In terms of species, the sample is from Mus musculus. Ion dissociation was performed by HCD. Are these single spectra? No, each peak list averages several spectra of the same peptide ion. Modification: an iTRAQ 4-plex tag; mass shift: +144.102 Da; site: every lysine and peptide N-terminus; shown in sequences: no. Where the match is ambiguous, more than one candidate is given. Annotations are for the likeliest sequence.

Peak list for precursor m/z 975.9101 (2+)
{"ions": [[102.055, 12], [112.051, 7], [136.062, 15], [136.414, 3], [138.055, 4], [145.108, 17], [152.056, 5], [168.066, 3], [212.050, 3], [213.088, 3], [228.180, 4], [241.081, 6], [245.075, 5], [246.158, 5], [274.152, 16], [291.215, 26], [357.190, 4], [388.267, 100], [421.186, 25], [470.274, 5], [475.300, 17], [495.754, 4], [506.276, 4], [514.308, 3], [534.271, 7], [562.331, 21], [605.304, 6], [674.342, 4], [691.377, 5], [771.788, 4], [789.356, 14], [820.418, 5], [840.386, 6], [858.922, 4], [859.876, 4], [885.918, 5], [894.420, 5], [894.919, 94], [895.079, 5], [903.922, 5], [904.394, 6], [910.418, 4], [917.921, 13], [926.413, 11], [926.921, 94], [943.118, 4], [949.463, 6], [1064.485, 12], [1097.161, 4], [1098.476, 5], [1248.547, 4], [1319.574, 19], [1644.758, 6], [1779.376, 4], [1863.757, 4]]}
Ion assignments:
y1	291.215
y2	388.267
y3	475.300
y4	562.331
y5	691.377
y6	820.418
y7	949.463
y8	1064.485
b1	274.152
b2	421.186
b3	534.271
b4	605.304
y11-98	1319.574
b2-64	357.190
b3-64	470.274
b6-98	789.356
a1	246.158
a3	506.276
parent-98^2	926.921
int(DE)	245.075
Imm-E	102.055
tag ion	145.108
Suggested sequence: EM(+15.99)LAS(+79.97)DDEEESSPK
Confidence in the match: 0.99
Alternative assignments: none
Modifications: oxidation on M2 and phosphorylation on S5 | Backbone bonds with an ion: 12 of 13 | Protein: Nexilin (Nexn, Q7TPW1) | Residues: 12-25 | Taxon: Mus musculus